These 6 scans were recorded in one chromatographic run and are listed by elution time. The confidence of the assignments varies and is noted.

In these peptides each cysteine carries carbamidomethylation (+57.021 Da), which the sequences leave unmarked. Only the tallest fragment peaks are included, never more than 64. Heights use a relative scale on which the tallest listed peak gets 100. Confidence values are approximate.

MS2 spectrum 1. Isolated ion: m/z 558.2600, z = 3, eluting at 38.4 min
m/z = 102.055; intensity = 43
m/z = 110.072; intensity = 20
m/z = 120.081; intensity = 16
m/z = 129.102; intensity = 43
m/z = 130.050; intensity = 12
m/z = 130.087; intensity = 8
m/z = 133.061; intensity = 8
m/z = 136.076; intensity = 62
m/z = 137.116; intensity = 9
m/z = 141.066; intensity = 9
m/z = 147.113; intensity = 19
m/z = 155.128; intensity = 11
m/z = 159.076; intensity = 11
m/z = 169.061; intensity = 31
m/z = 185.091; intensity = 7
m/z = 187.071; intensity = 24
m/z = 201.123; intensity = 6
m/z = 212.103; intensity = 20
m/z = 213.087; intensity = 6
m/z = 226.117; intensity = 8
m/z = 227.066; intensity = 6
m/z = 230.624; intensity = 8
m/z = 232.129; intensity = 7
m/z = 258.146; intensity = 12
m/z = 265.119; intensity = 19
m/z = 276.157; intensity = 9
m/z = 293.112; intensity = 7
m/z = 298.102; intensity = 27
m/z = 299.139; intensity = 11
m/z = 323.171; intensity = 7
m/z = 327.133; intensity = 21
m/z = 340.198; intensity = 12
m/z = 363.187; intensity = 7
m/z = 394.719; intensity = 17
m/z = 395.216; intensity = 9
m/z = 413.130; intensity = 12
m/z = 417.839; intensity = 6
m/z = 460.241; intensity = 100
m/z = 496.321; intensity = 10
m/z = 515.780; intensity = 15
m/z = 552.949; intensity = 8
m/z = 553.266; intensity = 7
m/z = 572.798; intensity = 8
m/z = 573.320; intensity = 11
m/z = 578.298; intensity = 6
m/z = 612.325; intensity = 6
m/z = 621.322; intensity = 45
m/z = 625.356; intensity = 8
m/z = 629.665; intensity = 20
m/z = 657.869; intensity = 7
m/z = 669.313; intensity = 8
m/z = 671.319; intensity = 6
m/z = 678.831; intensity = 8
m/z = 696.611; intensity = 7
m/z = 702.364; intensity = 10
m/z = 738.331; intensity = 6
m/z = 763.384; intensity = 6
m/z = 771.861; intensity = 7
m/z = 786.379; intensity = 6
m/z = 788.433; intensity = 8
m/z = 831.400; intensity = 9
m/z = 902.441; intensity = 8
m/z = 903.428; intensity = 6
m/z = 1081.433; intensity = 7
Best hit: EGEDPNKAEELPSEK selected as M+1 (confidence 90%)
PTMs: none | Molecular formula: C69H110N18O30 | Protein: Cytoplasmic 60S subunit biogenesis factor ZNF622 (ZNF622, Q969S3)
Annotation: 102.055 a1, 129.102 y1-18, 130.087 y1-17, 147.113 y1, 159.076 a2, 169.061 b2-18, 185.091 internal PS, 187.071 b2, 212.103 internal PN, 213.087 internal DP, 230.624 y4^2, 258.146 y2-18, 276.157 y2, 298.102 b3-18, 340.198 internal PNK, 363.187 y3, 413.130 b4-18, 460.241 y4, 515.780 y9^2, 572.798 y10^2, 573.320 y5, 612.325 y11-18^2, 621.322 y11^2, 678.831 y12^2, 702.364 y6, 771.861 y14^2, 831.400 y7, 902.441 y8, 1081.433 b10-18

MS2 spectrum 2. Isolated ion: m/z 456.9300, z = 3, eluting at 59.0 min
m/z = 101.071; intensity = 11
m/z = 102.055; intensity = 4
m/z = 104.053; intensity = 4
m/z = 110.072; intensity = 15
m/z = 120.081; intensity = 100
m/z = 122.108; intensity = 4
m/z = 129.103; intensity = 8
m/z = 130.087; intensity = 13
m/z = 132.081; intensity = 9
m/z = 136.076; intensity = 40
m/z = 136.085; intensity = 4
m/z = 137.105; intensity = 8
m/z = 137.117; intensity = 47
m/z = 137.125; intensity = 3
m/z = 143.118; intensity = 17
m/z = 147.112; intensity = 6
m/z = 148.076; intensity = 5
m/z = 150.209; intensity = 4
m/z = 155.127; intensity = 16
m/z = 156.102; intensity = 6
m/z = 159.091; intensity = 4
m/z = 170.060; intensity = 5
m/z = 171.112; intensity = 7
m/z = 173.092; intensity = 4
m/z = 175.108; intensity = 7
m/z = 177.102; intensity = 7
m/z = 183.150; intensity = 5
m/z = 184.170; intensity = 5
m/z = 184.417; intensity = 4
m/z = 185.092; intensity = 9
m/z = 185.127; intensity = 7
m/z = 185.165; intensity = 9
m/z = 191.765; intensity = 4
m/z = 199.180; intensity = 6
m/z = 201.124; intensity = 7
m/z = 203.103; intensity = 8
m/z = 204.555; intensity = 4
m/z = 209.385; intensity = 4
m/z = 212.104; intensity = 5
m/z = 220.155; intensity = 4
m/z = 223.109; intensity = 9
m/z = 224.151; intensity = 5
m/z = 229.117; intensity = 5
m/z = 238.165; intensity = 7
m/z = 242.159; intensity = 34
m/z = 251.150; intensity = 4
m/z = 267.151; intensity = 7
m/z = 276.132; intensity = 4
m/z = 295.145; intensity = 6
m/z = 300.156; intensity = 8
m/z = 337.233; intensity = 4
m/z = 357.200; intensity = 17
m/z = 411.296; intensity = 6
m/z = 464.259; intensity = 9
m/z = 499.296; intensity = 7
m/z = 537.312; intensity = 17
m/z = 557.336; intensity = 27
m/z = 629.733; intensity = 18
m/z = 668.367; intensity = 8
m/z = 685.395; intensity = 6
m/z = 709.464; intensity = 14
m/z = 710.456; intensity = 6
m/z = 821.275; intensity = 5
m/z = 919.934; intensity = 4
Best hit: (ac)-RAEWVQTVPLK (confidence 40%)
Annotation: 101.071 Imm-Q, 102.055 Imm-E, 129.103 y1-18, 130.087 y1-17, 147.112 y1, 159.091 Imm-W, 242.159 a2

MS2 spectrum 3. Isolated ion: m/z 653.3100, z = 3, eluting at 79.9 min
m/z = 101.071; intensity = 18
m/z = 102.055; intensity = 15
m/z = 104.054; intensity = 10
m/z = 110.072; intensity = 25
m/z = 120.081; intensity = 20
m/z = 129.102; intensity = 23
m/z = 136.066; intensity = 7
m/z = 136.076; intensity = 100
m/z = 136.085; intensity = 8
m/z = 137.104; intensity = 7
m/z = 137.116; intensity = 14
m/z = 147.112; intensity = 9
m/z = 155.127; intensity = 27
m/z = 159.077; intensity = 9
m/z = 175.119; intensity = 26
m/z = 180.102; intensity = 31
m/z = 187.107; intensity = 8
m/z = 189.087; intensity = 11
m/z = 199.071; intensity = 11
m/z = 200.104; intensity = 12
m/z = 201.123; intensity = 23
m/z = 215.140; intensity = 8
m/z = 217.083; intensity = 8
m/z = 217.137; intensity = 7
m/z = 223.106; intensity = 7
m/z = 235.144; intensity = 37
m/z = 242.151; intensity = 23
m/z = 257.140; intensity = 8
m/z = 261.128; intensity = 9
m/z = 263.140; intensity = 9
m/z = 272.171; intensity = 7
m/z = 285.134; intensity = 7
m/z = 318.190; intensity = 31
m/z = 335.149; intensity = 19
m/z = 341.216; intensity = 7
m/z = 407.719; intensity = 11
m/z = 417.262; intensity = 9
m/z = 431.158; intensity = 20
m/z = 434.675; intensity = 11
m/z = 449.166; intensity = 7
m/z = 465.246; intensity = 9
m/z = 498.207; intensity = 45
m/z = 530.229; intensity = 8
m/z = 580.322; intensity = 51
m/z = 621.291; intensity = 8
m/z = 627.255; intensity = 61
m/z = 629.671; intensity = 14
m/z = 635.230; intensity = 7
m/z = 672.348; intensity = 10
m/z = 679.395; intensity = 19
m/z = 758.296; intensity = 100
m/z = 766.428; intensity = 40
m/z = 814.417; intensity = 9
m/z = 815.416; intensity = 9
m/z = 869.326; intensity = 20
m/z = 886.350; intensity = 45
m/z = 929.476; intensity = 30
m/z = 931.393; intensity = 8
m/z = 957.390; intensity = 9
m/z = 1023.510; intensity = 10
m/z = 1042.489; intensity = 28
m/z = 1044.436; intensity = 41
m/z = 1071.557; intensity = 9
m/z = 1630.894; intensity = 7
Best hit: IQKLESDVSAQMEYCR selected as M+1 (confidence 90%)
PTMs: only the fixed ones | Molecular formula: C81H133N23O29S2 | Protein: Fibrinogen beta chain (FGB, P02675)
Annotation: 101.071 Imm-Q, 102.055 Imm-E, 104.054 Imm-M, 136.076 Imm-Y, 159.077 internal SA, 175.119 y1, 187.107 internal VS, 189.087 internal ES-28, 199.071 internal ES-18, 200.104 internal AQ, 217.083 internal ES, 242.151 b2, 335.149 y2, 407.719 b7^2, 434.675 y6-18^2, 498.207 y3, 627.255 y4, 758.296 y5, 814.417 b7, 815.416 b7 13C, 869.326 y6-17, 886.350 y6, 957.390 y7, 1044.436 y8, 1071.557 b10

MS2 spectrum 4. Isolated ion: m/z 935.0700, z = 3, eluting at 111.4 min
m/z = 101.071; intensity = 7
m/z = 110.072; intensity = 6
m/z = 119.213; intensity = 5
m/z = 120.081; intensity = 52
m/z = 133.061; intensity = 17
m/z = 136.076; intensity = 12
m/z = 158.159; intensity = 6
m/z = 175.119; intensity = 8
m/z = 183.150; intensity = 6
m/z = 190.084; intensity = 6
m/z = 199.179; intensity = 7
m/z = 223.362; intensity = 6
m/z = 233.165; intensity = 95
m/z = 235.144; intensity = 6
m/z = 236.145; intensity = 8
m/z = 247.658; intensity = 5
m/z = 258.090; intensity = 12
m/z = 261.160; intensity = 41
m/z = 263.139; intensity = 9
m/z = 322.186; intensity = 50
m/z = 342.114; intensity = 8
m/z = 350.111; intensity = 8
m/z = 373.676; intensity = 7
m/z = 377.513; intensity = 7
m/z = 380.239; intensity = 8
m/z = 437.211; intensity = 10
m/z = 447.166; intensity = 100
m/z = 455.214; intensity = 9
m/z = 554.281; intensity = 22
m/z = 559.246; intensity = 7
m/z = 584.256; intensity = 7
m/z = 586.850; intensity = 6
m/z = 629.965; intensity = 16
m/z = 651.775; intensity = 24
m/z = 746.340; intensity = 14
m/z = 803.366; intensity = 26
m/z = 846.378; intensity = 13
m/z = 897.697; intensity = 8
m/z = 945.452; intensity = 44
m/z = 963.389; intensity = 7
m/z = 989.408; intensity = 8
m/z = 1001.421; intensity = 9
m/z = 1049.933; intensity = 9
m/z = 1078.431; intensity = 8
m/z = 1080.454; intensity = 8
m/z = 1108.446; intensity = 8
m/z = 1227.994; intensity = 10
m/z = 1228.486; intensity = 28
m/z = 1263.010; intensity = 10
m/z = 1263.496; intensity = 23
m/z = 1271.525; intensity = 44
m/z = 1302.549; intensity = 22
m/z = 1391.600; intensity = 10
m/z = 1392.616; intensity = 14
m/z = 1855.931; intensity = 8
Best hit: IFSGGDQSFSHYSSPQNCGPPDDFR selected as M+1 (confidence 90%)
PTMs: only the fixed ones | Molecular formula: C121H168N34O42S | Protein: Probable E3 ubiquitin-protein ligase HERC4 (HERC4, Q5GLZ8)
Annotation: 101.071 Imm-Q, 110.072 Imm-H, 120.081 Imm-F, 136.076 Imm-Y, 175.119 y1, 233.165 a2, 261.160 b2, 322.186 y2, 373.676 y6^2, 437.211 y3, 559.246 b6-18, 651.775 y11^2, 746.340 y6, 803.366 y7, 963.389 y8, 1227.994 y22^2, 1228.486 y22^2 13C, 1263.010 y23-17^2, 1271.525 y23^2, 1302.549 y11

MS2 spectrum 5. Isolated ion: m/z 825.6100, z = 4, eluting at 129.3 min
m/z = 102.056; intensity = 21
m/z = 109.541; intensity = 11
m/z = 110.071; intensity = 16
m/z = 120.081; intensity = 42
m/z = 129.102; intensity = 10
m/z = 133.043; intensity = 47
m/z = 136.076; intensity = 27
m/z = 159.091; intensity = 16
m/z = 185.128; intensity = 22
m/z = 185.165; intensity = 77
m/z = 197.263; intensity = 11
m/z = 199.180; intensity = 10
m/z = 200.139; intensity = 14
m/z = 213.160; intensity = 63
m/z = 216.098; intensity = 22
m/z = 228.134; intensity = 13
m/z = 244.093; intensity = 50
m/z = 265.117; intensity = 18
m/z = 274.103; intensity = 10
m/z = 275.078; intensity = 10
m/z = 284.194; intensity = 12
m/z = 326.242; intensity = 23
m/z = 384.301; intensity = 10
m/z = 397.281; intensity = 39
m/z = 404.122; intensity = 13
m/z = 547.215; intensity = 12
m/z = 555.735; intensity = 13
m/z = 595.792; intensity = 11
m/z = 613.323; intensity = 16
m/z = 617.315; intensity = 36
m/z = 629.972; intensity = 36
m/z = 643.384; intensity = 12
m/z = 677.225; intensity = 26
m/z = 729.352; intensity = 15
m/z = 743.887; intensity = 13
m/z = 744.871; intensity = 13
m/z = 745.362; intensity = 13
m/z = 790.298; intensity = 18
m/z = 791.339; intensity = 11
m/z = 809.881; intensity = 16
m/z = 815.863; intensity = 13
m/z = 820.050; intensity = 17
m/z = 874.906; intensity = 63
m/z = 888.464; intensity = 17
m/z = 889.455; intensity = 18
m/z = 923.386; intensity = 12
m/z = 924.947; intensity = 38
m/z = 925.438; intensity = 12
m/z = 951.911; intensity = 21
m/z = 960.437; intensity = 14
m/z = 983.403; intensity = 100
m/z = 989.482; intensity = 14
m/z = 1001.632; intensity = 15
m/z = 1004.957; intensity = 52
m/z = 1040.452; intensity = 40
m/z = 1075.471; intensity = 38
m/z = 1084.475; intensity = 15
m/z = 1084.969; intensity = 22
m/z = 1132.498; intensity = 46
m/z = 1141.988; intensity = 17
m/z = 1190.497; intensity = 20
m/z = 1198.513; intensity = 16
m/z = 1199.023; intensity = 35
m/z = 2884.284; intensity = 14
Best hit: NECSGEILNNCCVMEYHQ(deam)ATGTLSAHFR (confidence 85%)
PTMs: deamidation on Q18 | Molecular formula: C135H207N41O48S4 | Protein: Signal transducer and activator of transcription 5A (STAT5A, P42229)
Annotation: 102.056 Imm-E, 110.071 Imm-H, 120.081 Imm-F, 133.043 Imm-C(cam), 136.076 Imm-Y, 216.098 a2, 244.093 b2, 274.103 internal SGE, 404.122 b3, 617.315 y5, 677.225 b6, 745.362 y13^2, 790.298 b7, 809.881 y14^2, 888.464 y8, 924.947 y16^2, 1004.957 y17^2, 1084.969 y18^2, 1141.988 y19^2, 1190.497 y20-17^2, 1199.023 y20^2

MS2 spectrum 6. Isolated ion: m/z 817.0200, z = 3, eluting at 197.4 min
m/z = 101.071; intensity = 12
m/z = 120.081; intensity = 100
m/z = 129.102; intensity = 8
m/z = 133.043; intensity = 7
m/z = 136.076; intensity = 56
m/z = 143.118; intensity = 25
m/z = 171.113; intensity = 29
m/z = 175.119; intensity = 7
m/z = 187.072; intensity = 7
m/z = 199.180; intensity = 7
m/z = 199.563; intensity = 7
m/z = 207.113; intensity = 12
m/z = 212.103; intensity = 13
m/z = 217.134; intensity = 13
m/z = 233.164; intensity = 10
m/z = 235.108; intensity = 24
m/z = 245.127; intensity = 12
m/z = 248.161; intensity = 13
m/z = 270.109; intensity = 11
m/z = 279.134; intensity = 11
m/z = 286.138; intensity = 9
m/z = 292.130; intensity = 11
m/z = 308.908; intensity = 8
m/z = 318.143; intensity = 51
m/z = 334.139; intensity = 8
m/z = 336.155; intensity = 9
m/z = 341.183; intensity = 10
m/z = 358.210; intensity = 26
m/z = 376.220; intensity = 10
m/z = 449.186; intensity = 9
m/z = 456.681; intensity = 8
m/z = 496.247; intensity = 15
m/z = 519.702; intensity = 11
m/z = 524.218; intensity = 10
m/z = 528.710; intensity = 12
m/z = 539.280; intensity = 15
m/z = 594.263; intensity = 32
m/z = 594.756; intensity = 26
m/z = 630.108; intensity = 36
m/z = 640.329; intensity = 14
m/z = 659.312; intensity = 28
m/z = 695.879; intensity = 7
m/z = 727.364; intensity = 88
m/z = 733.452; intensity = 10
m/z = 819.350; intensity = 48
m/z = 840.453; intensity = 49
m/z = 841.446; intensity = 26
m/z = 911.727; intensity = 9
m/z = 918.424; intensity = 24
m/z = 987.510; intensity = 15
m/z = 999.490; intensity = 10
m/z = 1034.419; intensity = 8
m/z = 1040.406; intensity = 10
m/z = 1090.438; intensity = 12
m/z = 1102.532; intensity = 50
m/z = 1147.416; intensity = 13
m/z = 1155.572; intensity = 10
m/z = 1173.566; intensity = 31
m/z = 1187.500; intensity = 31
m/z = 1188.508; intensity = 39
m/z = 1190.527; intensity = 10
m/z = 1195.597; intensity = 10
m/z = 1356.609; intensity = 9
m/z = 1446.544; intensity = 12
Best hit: FSTMPFLYCNPGDVCYYASR selected as M+1 (confidence 60%); or FSTMPFLYCN(deam)PGDVCYYASR (confidence 30%)
Deamidation and a 13C precursor both add about 1 Da.
Protein: Collagen alpha-2(IV) chain (COL4A2, P08572)
Annotation (best match): 120.081 Imm-F, 133.043 Imm-C(cam), 136.076 Imm-Y, 175.119 y1, 207.113 a2, 235.108 b2, 245.127 y2-17, 270.109 internal PGD, 318.143 b3-18, 336.155 b3, 358.210 internal PFL, 449.186 b4-18, 496.247 y4, 594.263 y10^2, 659.312 y5, 819.350 y6, 918.424 y7, 1187.500 y10, 1188.508 y10 13C

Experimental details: The analysed material came from Homo sapiens. Recorded for this sample: material: formalin-fixed paraffin-embedded tumor tissue; clinical group: diffuse large B-cell lymphoma; mixed: patient tumor and super-SILAC cell line standard; extract: tryptic peptides, strong anion exchange fractionation. The enzyme used for digestion was trypsin. Which fragmentation method? HCD.